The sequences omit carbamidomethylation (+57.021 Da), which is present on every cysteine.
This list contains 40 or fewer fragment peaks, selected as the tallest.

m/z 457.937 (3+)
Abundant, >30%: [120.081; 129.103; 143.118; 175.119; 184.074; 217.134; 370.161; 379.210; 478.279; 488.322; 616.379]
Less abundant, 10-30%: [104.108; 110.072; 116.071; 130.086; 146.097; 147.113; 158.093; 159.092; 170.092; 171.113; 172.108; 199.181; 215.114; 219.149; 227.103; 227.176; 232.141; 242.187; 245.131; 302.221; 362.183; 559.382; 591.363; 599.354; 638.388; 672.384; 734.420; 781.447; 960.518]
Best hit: GLLKPEE(me)LVFGR
Confidence: probable, 90%
Chemical formula: C64H106N16O17; Source protein: Branched-chain-amino-acid aminotransferase (ilv-6, Q7S699); Position in protein: 54-65; Organism: Neurospora crassa; Neutral mass: 1370.789 Da; Residues whose order the peaks leave open: G1-L2, L3-K4, P5-E6
Peak labels:
120.081  imm. F
143.118  a2
158.093  y1-NH3
171.113  b2
175.119  y1
199.181  internal LL-CO
215.114  y2-NH3
227.103  internal PE
227.176  internal LL
232.141  y2
242.187  internal LK
362.183  y3-NH3
370.161  internal PEE(me)
379.210  y3
478.279  y4
591.363  y5
599.354  b11++
638.388  b6
734.420  y6
781.447  b7
960.518  y8

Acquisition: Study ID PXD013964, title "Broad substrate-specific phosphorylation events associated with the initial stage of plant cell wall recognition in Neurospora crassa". The sample was obtained from Neurospora crassa. The proteins underwent trypsin digestion. Measured on Q Exactive.